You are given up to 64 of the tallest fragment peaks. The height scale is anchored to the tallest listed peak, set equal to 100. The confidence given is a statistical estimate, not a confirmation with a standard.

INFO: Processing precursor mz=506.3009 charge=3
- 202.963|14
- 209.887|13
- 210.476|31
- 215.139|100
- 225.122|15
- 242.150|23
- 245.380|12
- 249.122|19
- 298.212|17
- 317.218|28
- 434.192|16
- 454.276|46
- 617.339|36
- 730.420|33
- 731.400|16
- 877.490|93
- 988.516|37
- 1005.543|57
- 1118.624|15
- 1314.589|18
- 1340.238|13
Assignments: 317.218 (y3 +GIK), 454.276 (y4 +H), 617.339 (y5 +Y), 730.420 (y6 +L), 877.490 (y7 +F), 1005.543 (y8 +Q), 1118.624 (y9 +I), 215.139 (b2 +TL), 988.516 (y8-NH3), 242.150 (internal IQ), 298.212 (internal LLA)
Peptide call: TLLAIQFLYHGIK
Assignment confidence: 0.99
PTMs: none
Formula: C74H117N17O17
Explained intensity: 74%
Bonds covered: 8 of 12
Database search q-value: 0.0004
Precursor neutral mass: 1515.881 Da

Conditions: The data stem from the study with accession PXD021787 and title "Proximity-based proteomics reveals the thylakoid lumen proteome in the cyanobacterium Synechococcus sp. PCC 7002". Organisms in this study: Synechococcus sp. and Picosynechococcus sp. PCC 7002. Conditions of this sample: strain: PCC 7002; material: cells; medium: A+ medium, 37 °C, continuous light; treatment: biotin-phenol 2.5 mM 30 min then H2O2 10 mM 1 min (APEX2 labelling); extract: streptavidin enrichment of biotinylated proteins, on-bead trypsin digest. Digest: trypsin. Instrument of acquisition: Q Exactive HF-X. The software merged each recognised isotope cluster into one peak at charge 1.